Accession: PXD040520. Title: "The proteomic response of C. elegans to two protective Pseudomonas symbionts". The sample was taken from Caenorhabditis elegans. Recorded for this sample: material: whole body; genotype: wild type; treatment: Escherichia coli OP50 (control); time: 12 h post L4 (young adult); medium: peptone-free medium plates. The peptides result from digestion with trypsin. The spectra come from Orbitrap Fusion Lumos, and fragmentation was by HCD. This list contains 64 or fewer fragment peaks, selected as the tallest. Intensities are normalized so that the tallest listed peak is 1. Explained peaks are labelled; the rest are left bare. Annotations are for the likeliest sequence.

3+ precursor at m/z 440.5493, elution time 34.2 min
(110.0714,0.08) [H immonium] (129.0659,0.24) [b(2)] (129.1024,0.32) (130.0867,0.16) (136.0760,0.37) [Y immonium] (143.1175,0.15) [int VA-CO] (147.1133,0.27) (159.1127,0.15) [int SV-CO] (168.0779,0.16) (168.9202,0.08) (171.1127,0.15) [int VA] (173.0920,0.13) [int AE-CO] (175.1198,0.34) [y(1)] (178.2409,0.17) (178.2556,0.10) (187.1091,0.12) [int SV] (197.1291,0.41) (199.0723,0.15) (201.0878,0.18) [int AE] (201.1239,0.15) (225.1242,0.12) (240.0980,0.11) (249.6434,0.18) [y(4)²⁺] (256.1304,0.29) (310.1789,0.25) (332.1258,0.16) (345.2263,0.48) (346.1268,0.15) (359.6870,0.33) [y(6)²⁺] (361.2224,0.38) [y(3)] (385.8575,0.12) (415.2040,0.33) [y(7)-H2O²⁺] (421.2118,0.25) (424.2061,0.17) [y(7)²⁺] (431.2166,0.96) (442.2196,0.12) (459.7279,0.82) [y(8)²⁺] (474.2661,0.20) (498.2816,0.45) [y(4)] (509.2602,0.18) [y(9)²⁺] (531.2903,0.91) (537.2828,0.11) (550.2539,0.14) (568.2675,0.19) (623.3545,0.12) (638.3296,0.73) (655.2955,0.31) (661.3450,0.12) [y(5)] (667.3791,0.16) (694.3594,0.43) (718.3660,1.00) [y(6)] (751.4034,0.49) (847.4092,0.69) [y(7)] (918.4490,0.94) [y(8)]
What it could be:
* GASSVAEGYHSVR [near certain]
PTMs: none
Molecular formula: C55H86N18O20
Mass error: -0.4 ppm
Matched intensity: 46%
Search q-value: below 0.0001
Taxon: Caenorhabditis elegans
Measured neutral mass: 1318.626 Da